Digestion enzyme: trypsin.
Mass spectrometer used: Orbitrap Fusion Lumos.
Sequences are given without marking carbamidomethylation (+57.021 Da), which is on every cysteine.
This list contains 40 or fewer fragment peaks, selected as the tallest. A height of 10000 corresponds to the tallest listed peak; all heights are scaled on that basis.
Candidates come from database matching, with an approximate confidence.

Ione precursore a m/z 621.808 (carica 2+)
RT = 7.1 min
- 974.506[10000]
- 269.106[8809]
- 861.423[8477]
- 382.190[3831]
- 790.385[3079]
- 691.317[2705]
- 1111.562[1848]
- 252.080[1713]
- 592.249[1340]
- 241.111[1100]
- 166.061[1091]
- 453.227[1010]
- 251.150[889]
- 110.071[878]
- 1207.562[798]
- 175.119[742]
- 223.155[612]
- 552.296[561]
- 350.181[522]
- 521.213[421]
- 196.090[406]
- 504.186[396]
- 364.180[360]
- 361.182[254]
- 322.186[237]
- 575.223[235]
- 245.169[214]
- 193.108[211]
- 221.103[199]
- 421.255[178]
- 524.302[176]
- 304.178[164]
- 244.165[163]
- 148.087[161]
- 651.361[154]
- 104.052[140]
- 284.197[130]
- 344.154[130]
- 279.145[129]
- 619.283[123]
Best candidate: MHLAVVACGER
ID confidence: very strong
Share of listed intensity explained: 89%
Cleavages seen: 9 of 10
Neutral mass: 1241.601 Da
Fragment annotation:
104.052	Imm-M
110.071	Imm-H
175.119	y1
223.155	int HL-CO
241.111	a2
251.150	int HL
269.106	b2
284.197	int LAV
322.186	int HLA
344.154	y3-NH3
361.182	y3
364.180	b3-H2O
382.190	b3
421.255	int HLAV
453.227	b4
504.186	y4-NH3
521.213	y4
524.302	a5
552.296	b5
575.223	y5-NH3
592.249	y5
651.361	b6
691.317	y6
790.385	y7
861.423	y8
974.506	y9
1111.562	y10